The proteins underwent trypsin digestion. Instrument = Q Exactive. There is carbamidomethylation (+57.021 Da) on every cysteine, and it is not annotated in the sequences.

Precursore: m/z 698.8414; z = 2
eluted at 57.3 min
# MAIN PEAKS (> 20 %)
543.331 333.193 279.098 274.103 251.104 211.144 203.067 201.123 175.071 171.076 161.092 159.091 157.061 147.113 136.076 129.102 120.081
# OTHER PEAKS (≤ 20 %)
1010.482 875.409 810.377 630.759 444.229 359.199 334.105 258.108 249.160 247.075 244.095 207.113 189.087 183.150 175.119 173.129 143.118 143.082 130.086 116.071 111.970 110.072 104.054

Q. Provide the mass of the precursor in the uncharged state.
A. 1395.668 Da, the result of (m/z minus 1.00728) times 2.

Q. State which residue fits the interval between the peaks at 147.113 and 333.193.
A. gap=186.080; residue=tryptophan (W); residue mass=186.079

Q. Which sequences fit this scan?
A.
  SDAISLSFDQWK, 99%

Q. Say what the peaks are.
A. 147.113: y1 | 333.193: y2 | 810.377: y6 | 203.067: b2 | 274.103: b3 | 129.102: y1-H2O | 130.086: y1-NH3 | 444.229: y3-NH3 | 175.071: a2 | 120.081: F immonium | 159.091: W immonium

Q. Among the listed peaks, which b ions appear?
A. b2 and b3.

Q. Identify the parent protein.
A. Uncharacterized protein (TPE_0320, S6A2M9, Treponema pedis), residues 475 to 486.